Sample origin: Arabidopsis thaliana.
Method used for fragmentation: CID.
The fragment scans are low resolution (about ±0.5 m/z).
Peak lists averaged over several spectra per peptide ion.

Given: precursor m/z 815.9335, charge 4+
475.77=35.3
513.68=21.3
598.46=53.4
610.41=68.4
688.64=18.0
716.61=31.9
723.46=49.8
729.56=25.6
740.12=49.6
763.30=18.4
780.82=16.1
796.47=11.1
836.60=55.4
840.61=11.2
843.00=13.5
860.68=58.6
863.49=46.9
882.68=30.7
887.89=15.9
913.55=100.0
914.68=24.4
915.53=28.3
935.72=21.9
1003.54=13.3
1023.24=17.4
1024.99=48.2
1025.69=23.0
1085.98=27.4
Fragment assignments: y2 = 598.46 | y3 = 729.56 | y5 = 913.55 | y9^2 = 688.64 | y13^2 = 915.53 | b6 = 1003.54 | b11^2 = 780.82 | b15^2 = 1024.99 | y5 isotope = 914.68
Ranking: {"(itraq8)-DVWPSNEEVAQVVQYSVLPSMFK(itraq8)": "90%"}
Formula: C135[13C]14H230N34[15N]2O43S | Explained intensity: 35% | Backbone bonds with an ion: 8 of 22 | From protein: Aconitate hydratase 2, mitochondrial (ACO2, Q94A28)